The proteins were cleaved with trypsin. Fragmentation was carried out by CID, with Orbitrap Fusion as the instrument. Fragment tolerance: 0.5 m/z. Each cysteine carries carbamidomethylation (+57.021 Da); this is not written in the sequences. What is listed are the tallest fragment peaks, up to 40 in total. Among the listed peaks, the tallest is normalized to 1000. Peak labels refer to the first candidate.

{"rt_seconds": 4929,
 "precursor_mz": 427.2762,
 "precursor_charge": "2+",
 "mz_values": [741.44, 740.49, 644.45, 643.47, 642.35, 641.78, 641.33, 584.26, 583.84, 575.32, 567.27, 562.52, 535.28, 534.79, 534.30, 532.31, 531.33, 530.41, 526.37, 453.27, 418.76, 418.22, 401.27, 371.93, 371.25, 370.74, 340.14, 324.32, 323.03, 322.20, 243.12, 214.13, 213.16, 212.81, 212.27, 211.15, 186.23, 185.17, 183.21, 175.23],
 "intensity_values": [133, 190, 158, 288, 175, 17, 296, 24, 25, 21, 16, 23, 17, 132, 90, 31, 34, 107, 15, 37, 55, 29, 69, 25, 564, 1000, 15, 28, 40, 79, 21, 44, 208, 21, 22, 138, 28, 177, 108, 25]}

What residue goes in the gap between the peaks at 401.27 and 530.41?
Gap 129.14: glutamate (E), residue mass 129.04.

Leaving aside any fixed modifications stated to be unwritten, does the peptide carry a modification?
The answer is no.

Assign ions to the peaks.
{"175.23": "y1", "401.27": "y3", "530.41": "y4", "643.47": "y5", "322.20": "y5^2+", "740.49": "y6", "370.74": "y6^2+", "211.15": "b2", "324.32": "b3", "453.27": "b4", "183.21": "a2", "531.33": "y4 isotope", "644.45": "y5 isotope"}

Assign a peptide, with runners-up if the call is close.
1. IPLELLR: 99%

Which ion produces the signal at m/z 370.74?
Ion y6^2+ is the peak at m/z 370.74: the last 6 residues (PLELLR), charge 2+.